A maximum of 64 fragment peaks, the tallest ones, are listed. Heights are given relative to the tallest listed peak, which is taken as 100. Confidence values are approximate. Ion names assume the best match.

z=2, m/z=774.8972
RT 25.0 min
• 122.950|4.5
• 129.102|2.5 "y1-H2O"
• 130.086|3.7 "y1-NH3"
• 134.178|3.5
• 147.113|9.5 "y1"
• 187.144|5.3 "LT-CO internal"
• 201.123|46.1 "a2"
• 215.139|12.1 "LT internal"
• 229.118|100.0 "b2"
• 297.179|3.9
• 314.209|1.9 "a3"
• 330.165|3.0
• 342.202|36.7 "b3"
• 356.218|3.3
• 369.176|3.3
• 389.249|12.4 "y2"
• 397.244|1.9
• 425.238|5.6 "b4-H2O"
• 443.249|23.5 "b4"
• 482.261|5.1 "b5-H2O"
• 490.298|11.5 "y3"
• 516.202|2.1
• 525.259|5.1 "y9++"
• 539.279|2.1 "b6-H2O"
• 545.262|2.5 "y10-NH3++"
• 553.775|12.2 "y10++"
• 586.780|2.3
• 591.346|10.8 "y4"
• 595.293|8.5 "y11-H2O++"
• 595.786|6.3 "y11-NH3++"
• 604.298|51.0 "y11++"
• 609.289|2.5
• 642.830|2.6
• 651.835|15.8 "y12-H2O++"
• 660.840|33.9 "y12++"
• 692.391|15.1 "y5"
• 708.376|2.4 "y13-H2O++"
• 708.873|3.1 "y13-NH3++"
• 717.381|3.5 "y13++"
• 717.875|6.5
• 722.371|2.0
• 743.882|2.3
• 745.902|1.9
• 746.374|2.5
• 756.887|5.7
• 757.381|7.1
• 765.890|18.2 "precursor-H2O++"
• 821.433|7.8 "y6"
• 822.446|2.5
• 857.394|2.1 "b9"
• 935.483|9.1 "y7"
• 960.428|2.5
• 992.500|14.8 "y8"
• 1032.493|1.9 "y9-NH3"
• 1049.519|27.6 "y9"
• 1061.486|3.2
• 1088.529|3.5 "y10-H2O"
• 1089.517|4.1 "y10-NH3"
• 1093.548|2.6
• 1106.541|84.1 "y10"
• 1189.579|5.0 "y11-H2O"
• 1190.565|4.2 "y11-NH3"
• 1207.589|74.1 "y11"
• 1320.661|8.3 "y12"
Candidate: DLLTGGGNETTTK(gg)K
P(correct): 0.99
Chemical formula: C63H109N19O26 | Calculated mass: 1547.7791 Da | Precursor mass error: +0.5 ppm | Intensity explained: 91% | Bonds covered: 13 of 13 | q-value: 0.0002

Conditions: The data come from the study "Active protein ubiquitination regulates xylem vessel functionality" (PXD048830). Source organism: Arabidopsis thaliana. Sample conditions: material: seedling; treatment: dexamethasone (DEX); dose: 10 uM; time: 6 h; medium: Murashige and Skoog medium; extract: ubiquitin remnant (K-ε-GG) peptide immunoprecipitation. Digestion: trypsin. MS2 spectra: HCD, acquired on Q Exactive Plus.